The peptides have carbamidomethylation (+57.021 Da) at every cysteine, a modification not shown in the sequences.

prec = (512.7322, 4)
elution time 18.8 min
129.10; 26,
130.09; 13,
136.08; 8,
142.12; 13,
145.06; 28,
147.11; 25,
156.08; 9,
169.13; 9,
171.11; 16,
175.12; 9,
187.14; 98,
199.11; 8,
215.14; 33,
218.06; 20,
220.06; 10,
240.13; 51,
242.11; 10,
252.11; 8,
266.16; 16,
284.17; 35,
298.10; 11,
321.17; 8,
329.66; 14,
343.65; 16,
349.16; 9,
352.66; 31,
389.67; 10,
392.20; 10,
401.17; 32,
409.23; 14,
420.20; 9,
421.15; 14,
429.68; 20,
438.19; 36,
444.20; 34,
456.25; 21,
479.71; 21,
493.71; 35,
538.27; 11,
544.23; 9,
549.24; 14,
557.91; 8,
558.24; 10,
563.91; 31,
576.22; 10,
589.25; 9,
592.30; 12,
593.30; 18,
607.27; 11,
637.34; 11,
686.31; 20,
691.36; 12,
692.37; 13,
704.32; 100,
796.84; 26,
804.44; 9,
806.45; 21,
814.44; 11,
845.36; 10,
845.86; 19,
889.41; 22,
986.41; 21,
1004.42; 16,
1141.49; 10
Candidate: (+43.01)-TLTPGGHAEHDGQPYCHK, 0.99
Share of listed intensity explained: 62% | Bond coverage: 10 of 17 | Organism: Homo sapiens | Measured neutral mass: 2046.900 Da | Stretches of unproven order: L2-T3, G5-E9, D11-Q13
What each peak is:
  129.10 y1-H2O
  130.09 y1-NH3
  136.08 immonium Y
  145.06 b1
  147.11 y1
  171.11 int TP-CO
  187.14 int LT-CO
  199.11 int TP
  215.14 int LT
  240.13 b2-H2O
  252.11 int GGH
  266.16 y2-H2O
  284.17 y2
  298.10 int CH
  349.16 int PGGH
  352.66 y5++
  420.20 int PGGHA
  421.15 int PYC
  444.20 y3
  493.71 y8-H2O++
  549.24 int PGGHAE
  563.91 y15+++
  589.25 y4-H2O
  607.27 y4
  704.32 y5
  796.84 y14++
  845.36 y15++
  845.86 y15++ isotope
  986.41 y8-H2O
  1004.42 y8
  1141.49 y9

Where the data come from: Organism of origin: Homo sapiens. Sample details: clinical group: histologically normal; time: adult; material: CD4+ T cells; extract: basic reversed-phase peptide fractionation; method: basic reversed-phase fractionation, LTQ Orbitrap Elite; fraction: 23. Digestion: trypsin. Note that fragmentation was by HCD.